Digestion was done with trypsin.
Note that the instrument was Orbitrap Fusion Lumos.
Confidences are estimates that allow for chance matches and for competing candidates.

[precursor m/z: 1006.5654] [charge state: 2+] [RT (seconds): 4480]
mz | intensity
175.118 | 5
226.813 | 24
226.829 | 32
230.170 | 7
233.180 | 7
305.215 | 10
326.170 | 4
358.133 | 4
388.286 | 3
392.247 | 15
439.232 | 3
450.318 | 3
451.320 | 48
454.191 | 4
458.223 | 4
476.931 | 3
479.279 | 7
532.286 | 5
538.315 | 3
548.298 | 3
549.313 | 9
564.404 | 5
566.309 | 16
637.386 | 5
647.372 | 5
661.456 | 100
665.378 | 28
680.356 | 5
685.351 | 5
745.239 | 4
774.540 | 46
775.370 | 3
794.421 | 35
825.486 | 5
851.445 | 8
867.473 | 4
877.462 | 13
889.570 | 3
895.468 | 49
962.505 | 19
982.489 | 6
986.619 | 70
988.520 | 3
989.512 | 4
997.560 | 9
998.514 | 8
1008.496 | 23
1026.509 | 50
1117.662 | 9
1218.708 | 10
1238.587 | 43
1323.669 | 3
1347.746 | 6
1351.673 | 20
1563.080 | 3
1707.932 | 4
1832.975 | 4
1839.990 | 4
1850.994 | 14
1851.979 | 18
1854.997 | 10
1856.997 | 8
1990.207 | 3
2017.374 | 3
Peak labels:
451.320,y1
564.404,y2
661.456,y3
774.540,y4
889.570,y5
986.619,y6
1117.662,y7
1218.708,y8
1347.746,y9
392.247,b1
479.279,b2
566.309,b3
665.378,b4
794.421,b5
895.468,b6
1026.509,b7
1238.587,b9
1351.673,b10
548.298,b3-H2O
647.372,b4-H2O
877.462,b6-H2O
1008.496,b7-H2O
538.315,a3
637.386,a4
867.473,a6
998.514,a7
1323.669,a10
997.560,precursor-H2O++
326.170,internal PDL
305.215,whole tag
Candidates, best first:
- [TMTpro]-SSSVETMPDLPLK[TMTpro], probability 99%
Modifications: a TMTpro tag on the N-terminus and a TMTpro tag on K13 | Chemical formula: C76[13C]14H152N16[15N]4O28S | Error: +0.3 ppm | Order not shown by the fragments: none